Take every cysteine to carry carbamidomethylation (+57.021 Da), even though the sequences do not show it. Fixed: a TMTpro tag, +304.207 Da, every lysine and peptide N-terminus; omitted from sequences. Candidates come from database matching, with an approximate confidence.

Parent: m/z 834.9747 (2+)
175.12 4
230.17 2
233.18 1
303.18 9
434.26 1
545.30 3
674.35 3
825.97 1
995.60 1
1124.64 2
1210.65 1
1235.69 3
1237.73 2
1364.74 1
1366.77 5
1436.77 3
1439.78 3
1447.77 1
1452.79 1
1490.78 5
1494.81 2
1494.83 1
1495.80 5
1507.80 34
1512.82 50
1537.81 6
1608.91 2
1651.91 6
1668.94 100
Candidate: EKEELEQR
P(correct): 90%
Molecular formula: C59[13C]14H123N15[15N]4O24
Monoisotopic mass: 1667.9339 Da
Matched intensity: 52%
Cleavages seen: 6 of 7
Stretches of unproven order: K2-E3
Annotated peaks: 175.12 y1; 303.18 y2; 545.30 y4; 674.35 y5; 1235.69 y7; 434.26 b1; 995.60 b3; 1124.64 b4; 1237.73 b5; 1366.77 b6; 1494.83 b7; 825.97 precursor-18(2+); 1668.94 precursor

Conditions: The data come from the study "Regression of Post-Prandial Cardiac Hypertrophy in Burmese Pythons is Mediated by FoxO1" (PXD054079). The sample was sourced from Python bivittatus. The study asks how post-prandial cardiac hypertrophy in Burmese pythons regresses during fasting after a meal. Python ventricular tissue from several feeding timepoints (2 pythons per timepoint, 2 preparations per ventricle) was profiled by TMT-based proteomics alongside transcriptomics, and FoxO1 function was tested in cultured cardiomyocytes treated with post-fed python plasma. The sample: material: heart ventricle tissue; mixed: pooled feeding timepoints (TMT multiplex). Protease: trypsin. For these measurements the instrument was Q Exactive HF-X. Multiply charged fragments may be listed at their singly charged m/z, since the data were charge-deconvoluted.